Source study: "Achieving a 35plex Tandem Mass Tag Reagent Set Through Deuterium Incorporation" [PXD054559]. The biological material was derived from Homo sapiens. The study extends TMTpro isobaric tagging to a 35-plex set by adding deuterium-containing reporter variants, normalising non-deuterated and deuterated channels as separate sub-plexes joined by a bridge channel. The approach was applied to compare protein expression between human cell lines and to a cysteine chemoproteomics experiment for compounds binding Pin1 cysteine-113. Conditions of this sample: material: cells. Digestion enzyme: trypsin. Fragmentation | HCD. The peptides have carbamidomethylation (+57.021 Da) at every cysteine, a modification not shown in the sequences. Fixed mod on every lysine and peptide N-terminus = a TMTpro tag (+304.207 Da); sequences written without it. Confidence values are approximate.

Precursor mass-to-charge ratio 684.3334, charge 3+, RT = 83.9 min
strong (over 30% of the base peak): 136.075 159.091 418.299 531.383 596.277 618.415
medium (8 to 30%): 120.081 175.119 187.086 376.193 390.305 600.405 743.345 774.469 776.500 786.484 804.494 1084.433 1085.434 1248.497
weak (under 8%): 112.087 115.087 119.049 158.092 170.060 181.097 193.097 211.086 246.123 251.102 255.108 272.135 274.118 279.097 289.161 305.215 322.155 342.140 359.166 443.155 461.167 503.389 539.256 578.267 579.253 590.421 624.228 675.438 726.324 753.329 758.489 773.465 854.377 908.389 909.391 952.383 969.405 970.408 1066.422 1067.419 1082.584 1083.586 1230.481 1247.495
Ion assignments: 175.119 (y1), 289.161 (y2), 376.193 (y3), 539.256 (y4), 596.277 (y5), 743.345 (y6), 969.405 (y8), 1084.433 (y9), 1247.495 (y10), 418.299 (b1), 531.383 (b2), 618.415 (b3), 804.494 (b4), 1082.584 (b6), 158.092 (y1-17), 272.135 (y2-17), 359.166 (y3-17), 578.267 (y5-18), 579.253 (y5-17), 726.324 (y6-17), 854.377 (y7-18), 952.383 (y8-17), 1066.422 (y9-18), 600.405 (b3-18), 786.484 (b4-18), 390.305 (a1), 503.389 (a2), 590.421 (a3), 776.500 (a4), 246.123 (SW-28 internal), 251.102 (YS internal), 274.118 (SW internal), 279.097 (YD internal), 112.087 (immonium R-17), 120.081 (immonium F), 136.075 (immonium Y), 159.091 (immonium W), 305.215 (intact tag), 970.408 (y8 isotope), 1083.586 (b6 isotope), 1085.434 (y9 isotope), 1248.497 (y10 isotope)
Interpretation: LISWYDN[Ammonia-loss]EFGYSNR
Confidence: 75%
Not ruled out: something unlisted - 25%